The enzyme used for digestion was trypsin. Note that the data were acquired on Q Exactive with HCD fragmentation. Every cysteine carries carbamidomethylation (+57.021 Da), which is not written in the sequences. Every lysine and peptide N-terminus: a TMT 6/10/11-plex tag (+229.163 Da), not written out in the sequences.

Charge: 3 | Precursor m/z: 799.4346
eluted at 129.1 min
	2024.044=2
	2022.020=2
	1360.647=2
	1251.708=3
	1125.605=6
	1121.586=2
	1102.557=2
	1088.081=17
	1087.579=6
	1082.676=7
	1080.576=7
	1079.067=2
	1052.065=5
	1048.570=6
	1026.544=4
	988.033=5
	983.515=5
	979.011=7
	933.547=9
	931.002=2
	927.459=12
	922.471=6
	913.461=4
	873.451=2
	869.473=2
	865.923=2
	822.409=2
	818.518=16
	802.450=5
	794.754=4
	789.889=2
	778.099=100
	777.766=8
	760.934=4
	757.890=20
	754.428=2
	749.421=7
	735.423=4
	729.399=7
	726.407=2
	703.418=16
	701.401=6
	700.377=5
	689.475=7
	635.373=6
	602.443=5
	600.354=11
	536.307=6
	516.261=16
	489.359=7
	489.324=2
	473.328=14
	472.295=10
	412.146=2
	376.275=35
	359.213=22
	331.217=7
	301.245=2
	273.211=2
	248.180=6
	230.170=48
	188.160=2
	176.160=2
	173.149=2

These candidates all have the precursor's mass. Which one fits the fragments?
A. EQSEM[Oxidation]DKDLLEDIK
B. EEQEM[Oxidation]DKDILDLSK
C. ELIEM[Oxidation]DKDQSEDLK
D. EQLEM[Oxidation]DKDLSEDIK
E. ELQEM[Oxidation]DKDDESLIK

Candidate E.

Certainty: very high, 99%
Peak assignments: y_1 +K = 376.275 | y_2 +I = 489.359 | y_3 +L = 602.443 | y_4 +S = 689.475 | y_5 +E = 818.518 | y_6 +D = 933.547 | y_7 +D = 1048.570 | y_8^2 +K = 703.418 | y_9^2 +D = 760.934 | b_1 +E = 359.213 | b_2 +L = 472.295 | b_3 +Q = 600.354 | b_4 +E = 729.399 | b_9^2 = 789.889 | b_6-CH4SO = 927.459 | a_1 = 331.217 | a_4 = 701.401 | precursor-CH4SO^3 = 778.099 | cleaved tag = 230.170